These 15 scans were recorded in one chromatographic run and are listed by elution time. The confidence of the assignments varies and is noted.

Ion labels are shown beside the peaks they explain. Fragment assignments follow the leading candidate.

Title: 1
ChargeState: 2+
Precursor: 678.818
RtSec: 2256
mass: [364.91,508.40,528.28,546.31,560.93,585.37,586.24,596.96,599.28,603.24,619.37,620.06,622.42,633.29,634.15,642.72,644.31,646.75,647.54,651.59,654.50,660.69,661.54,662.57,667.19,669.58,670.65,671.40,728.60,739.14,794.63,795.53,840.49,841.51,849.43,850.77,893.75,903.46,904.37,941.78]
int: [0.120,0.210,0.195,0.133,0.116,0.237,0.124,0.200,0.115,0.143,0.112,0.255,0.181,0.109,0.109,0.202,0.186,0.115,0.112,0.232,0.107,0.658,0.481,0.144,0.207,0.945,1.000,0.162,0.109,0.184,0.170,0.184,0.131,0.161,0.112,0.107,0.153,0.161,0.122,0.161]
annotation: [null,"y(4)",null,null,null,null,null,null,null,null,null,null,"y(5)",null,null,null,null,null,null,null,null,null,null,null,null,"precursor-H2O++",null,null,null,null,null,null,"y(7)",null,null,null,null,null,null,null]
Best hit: ALTETAM[+15.9949]NEFGR as its M+1 isotope (prob. 0.99)
Calculated monoisotopic mass: 1354.6187 Da | Matched intensity: 17% | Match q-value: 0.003 | Measured neutral mass: 1355.621 Da (M+1 peak)

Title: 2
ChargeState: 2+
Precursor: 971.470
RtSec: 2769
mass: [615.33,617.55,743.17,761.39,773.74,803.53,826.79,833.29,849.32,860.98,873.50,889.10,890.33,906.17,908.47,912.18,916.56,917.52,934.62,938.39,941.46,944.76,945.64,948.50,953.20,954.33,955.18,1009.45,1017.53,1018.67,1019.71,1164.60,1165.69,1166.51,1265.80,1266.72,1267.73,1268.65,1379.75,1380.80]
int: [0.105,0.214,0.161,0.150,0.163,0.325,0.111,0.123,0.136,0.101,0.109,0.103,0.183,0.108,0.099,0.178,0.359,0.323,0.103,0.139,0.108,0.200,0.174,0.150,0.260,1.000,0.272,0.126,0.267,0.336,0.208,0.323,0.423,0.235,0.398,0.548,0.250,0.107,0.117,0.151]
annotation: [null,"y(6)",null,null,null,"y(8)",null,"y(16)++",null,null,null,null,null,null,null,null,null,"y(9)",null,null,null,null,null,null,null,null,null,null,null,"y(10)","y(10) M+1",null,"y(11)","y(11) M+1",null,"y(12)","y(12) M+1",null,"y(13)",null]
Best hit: YNNGNLTFTNAN[+0.9840]GTNVVK (prob. 0.75) or YNN[+0.9840]GNLTFTNANGTNVVK (prob. 0.05) or other (prob. 0.20)
Positional isomers that this scan does not fully resolve.
Measured neutral mass: 1940.925 Da

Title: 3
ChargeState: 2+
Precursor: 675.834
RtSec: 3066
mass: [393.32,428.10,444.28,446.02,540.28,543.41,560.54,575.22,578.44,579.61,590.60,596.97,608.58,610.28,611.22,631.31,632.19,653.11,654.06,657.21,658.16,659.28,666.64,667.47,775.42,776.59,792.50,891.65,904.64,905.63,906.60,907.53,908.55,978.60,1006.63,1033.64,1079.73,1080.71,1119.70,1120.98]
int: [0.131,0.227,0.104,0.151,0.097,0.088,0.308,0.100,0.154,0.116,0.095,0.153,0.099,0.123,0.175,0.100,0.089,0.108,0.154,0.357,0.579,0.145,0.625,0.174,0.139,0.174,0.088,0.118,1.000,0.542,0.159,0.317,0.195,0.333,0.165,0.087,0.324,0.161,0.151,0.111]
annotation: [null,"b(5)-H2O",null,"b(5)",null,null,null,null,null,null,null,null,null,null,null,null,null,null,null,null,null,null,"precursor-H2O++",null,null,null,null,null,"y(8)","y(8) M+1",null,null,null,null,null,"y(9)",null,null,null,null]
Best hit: GDGSEPTAFIEVK as its M+1 isotope (prob. 0.40) or other (prob. 0.60)
Measured neutral mass: 1349.653 Da (M+1 peak)

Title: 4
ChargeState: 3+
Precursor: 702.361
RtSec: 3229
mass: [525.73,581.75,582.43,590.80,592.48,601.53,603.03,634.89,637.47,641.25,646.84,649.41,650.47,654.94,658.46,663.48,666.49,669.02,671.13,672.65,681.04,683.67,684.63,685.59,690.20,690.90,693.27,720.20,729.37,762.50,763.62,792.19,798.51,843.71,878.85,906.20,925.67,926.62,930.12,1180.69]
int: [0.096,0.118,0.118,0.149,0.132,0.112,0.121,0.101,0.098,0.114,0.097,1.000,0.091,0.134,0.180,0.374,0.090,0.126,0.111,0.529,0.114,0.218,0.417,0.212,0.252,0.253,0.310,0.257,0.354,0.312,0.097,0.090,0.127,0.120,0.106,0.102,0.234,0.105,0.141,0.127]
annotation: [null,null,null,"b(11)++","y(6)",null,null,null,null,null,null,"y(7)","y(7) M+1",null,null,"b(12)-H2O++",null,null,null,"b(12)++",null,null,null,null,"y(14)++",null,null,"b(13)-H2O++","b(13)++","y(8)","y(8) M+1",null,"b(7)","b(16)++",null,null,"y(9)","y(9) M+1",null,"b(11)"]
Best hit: SINFHQAPATIYLGN[+0.9840]GATTK (prob. 0.80) or other (prob. 0.20)
Measured neutral mass: 2104.061 Da

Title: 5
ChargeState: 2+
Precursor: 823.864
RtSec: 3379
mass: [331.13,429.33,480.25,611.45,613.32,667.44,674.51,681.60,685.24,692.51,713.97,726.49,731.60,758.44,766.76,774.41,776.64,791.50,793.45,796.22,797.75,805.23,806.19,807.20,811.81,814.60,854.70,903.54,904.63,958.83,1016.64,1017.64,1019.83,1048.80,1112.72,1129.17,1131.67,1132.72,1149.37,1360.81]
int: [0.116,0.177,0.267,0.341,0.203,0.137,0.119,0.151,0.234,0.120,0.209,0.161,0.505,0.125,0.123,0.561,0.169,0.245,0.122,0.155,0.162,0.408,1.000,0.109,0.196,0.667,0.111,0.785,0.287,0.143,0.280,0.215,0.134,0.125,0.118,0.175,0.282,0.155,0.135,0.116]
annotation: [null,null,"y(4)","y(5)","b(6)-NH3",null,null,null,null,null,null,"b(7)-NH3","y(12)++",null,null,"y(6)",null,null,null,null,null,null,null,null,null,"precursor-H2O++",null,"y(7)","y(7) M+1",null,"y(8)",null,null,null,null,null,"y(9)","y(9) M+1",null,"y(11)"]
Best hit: IATNDDIEYMMSSR as its M+1 isotope (prob. 0.99)
Calculated monoisotopic mass: 1644.7124 Da | Matched intensity: 47% | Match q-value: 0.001 | Measured neutral mass: 1645.713 Da (M+1 peak)

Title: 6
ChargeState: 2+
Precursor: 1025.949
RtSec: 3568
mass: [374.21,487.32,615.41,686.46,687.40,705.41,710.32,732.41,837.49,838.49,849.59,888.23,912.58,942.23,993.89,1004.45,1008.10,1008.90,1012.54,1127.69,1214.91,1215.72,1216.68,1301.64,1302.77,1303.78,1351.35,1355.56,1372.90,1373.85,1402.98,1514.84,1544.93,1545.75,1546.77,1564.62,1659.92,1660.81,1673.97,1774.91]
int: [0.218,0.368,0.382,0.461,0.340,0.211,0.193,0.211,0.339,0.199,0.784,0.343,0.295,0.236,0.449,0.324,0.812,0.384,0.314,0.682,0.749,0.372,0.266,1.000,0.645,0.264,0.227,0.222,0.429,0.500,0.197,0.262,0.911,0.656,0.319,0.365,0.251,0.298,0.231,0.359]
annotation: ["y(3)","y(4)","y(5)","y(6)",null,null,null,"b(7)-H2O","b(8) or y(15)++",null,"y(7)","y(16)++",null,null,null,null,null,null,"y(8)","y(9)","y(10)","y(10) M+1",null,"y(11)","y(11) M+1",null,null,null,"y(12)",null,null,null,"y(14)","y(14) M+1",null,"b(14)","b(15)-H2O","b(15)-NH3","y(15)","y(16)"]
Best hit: EM[+15.9949]TEN[+0.9840]GASSDYYAQLLNK (prob. 0.85) or other (prob. 0.15)
Calculated monoisotopic mass: 2049.8837 Da | Matched intensity: 65% | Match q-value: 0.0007 | Measured neutral mass: 2049.883 Da

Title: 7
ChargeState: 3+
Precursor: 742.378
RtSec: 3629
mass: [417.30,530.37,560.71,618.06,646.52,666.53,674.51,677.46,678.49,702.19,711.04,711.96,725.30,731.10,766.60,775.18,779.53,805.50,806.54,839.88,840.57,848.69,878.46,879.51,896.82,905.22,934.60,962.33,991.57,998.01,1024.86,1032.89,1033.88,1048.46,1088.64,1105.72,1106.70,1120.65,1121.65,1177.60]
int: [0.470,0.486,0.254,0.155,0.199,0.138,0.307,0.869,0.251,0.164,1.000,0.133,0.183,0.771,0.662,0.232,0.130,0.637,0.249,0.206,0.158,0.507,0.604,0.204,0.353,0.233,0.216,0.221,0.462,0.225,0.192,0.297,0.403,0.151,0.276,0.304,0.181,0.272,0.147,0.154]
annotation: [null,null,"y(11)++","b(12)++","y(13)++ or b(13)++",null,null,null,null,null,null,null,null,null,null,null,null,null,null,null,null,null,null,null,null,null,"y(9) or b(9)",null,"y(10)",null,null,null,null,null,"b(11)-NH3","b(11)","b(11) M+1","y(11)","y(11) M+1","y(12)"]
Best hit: LPSFFATGLNGEGISSSDLNAK (prob. 0.25) or QYTKVGQWNHFAISFN[+0.9840]KR (prob. 0.05) or other (prob. 0.70)
The evidence is split between these peptides.
Measured neutral mass: 2224.112 Da

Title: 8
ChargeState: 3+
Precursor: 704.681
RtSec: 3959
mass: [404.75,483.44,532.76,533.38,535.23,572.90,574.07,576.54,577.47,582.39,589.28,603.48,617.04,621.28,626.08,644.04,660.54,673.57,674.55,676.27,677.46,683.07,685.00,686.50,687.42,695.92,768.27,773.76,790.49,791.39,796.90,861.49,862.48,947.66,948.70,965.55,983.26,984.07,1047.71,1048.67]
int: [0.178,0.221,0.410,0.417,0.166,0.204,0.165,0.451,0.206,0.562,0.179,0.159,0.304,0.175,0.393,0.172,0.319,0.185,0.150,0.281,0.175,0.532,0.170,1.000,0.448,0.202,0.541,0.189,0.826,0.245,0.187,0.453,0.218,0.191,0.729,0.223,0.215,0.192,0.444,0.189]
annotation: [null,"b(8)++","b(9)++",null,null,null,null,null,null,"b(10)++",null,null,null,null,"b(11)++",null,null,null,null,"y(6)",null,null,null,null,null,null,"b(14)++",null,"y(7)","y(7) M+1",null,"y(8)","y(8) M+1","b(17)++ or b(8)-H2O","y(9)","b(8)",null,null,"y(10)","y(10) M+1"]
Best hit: M[+15.9949]NKYELAVVVSANVDDEAK as its M+1 isotope (prob. 0.85) or other (prob. 0.15)
Calculated monoisotopic mass: 2110.0252 Da | Matched intensity: 47% | Measured neutral mass: 2111.021 Da (M+1 peak)

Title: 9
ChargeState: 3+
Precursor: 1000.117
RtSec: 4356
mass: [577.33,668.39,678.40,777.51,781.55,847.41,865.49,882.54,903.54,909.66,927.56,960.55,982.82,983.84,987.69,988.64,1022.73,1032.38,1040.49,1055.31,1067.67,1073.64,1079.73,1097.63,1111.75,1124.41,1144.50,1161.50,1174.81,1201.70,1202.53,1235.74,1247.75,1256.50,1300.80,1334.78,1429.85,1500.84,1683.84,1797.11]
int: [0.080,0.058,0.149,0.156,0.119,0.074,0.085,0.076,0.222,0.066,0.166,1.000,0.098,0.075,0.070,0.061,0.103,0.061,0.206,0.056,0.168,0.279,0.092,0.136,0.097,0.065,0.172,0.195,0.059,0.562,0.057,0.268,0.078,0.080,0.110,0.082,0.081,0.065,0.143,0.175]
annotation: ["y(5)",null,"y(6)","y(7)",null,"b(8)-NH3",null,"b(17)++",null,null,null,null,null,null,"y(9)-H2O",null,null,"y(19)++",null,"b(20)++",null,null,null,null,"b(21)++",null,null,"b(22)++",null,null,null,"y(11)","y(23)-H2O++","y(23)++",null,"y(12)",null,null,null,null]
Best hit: NSEGVYTLAADQN[+0.9840]ADNVTEDIVTSEEGR (prob. 0.30) or NSEGVYTLAADQ[+0.9840]NADNVTEDIVTSEEGR (prob. 0.20) or NSEGVYTLAADQNADN[+0.9840]VTEDIVTSEEGR (prob. 0.20) or N[+0.9840]SEGVYTLAADQNADNVTEDIVTSEEGR (prob. 0.10) or other (prob. 0.20)
Positional isomers that this scan does not fully resolve.
Measured neutral mass: 2997.329 Da

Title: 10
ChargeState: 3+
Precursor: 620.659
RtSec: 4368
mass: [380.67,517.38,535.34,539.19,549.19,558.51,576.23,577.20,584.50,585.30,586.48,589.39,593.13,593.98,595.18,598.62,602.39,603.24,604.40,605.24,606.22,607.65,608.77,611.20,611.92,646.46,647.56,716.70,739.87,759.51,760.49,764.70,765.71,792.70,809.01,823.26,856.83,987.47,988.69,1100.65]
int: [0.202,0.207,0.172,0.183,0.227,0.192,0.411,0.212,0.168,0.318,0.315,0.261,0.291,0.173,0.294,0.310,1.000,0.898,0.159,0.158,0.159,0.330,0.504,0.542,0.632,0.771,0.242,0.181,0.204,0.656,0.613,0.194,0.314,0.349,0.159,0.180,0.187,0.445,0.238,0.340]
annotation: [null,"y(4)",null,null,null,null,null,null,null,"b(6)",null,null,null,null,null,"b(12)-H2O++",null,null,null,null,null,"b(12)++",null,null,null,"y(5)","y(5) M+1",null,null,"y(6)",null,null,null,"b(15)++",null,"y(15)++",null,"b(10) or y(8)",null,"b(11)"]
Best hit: ITIVASGDDDILEQIEK as its M+1 isotope (prob. 0.90)
Calculated monoisotopic mass: 1857.9571 Da | Matched intensity: 31% | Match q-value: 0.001 | Measured neutral mass: 1858.955 Da (M+1 peak)

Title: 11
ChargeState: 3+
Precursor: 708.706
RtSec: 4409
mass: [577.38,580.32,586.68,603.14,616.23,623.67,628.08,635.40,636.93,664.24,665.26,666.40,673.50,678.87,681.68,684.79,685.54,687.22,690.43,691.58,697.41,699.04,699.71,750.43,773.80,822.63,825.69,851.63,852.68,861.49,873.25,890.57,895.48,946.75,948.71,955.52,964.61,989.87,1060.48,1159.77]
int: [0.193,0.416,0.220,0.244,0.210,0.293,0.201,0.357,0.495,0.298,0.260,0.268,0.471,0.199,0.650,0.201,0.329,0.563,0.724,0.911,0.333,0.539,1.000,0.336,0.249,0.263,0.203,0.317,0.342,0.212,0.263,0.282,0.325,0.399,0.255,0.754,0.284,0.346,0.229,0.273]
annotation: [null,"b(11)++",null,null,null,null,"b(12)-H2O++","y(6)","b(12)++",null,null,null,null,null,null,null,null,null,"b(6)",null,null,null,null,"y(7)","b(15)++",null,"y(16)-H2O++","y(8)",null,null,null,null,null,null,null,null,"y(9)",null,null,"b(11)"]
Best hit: TILQAYGAELVLTDGVQGM[+15.9949]K as its M+1 isotope (prob. 0.90)
Calculated monoisotopic mass: 2122.0980 Da | Matched intensity: 26% | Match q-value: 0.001 | Measured neutral mass: 2123.096 Da (M+1 peak)

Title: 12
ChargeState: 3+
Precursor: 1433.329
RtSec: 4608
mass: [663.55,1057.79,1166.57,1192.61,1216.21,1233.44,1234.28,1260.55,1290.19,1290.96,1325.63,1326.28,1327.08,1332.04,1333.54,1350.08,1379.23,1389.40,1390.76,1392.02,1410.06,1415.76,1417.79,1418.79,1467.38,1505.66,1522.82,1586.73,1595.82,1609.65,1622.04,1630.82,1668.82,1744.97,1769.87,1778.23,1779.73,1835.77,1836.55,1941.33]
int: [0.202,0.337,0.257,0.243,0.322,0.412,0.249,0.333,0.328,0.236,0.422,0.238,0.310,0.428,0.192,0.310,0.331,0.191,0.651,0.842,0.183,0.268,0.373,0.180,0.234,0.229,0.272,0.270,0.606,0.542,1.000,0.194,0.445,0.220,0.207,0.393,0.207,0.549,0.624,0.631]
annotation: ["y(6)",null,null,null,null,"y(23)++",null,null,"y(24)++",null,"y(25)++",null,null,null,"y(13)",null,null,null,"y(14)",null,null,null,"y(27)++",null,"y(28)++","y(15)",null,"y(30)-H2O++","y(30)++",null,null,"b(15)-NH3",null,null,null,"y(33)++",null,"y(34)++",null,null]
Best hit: TIGQDINSDYEQVALANGYDHNFIIDGGVDEVGNATGQMR as its M+1 isotope (prob. 0.55) or TIGQDIN[+0.9840]SDYEQVALANGYDHNFIIDGGVDEVGNATGQMR (prob. 0.30) or other (prob. 0.15)
A deamidated peptide is hard to tell from a heavier isotope of the unmodified one.
Measured neutral mass: 4296.965 Da (M+1 peak)

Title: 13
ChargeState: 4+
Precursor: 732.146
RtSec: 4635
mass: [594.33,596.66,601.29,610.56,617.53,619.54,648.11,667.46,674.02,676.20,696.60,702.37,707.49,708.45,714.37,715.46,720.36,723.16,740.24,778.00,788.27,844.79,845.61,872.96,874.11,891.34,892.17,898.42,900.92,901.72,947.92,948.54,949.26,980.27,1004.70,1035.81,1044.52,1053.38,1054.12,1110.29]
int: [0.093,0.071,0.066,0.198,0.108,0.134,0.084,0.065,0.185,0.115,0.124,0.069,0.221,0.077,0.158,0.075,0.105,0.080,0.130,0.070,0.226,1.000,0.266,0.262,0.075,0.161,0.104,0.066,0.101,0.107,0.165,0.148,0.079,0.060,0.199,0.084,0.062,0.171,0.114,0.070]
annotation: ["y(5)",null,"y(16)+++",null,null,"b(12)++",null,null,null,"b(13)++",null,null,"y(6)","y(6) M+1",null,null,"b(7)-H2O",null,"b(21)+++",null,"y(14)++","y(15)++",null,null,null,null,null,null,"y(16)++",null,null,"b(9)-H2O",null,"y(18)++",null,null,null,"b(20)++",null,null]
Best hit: TIHTGEVVEGTIIDVKPDEAILNIGYK as its M+1 isotope (prob. 0.90)
Calculated monoisotopic mass: 2923.5543 Da | Matched intensity: 46% | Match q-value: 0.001 | Measured neutral mass: 2924.555 Da (M+1 peak)

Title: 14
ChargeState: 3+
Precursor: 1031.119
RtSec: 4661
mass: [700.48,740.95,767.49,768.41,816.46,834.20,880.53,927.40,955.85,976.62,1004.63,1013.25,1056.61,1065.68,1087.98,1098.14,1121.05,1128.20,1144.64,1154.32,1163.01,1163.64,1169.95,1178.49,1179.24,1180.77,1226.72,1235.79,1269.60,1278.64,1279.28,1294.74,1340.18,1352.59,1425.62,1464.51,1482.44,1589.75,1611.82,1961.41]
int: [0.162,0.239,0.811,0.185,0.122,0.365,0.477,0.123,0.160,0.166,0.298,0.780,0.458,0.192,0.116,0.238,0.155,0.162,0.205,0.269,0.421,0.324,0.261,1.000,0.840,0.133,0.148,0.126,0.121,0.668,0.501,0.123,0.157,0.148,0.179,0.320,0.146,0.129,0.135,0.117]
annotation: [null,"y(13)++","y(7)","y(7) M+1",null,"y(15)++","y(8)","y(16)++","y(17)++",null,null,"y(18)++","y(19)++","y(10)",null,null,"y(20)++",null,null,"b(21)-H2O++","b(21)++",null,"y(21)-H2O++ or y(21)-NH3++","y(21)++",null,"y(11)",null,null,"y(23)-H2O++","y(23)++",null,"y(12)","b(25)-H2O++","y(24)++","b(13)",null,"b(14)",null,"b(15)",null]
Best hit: ASETFSIDESN[+0.9840]GWGEWNDGQIGDTVTFK (prob. 0.85) or other (prob. 0.15)
Calculated monoisotopic mass: 3090.3367 Da | Matched intensity: 66% | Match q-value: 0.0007 | Measured neutral mass: 3090.335 Da

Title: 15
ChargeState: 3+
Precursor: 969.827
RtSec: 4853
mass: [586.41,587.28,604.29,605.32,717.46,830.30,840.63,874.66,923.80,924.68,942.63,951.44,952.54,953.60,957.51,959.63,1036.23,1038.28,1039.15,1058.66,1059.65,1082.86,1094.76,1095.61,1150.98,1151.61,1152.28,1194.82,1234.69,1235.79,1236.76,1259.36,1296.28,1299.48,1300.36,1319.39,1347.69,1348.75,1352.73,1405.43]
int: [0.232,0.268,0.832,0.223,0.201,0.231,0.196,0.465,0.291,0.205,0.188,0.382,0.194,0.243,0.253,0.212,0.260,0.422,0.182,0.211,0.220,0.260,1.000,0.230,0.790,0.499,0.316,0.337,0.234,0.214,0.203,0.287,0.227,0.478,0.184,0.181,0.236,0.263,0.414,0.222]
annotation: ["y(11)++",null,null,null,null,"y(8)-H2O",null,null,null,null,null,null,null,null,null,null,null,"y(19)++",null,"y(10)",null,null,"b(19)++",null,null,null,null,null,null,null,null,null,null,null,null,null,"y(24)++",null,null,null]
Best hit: LVEQFTLDEDDFILGIIPEADSKNGK as its M+1 isotope (prob. 0.55) or other (prob. 0.45)
Measured neutral mass: 2906.459 Da (M+1 peak)

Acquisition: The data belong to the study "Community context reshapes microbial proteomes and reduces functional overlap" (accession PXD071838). The digesting enzyme was trypsin. Fragmentation method: CID. Low-resolution MS/MS; allow 0.5 m/z on fragment masses.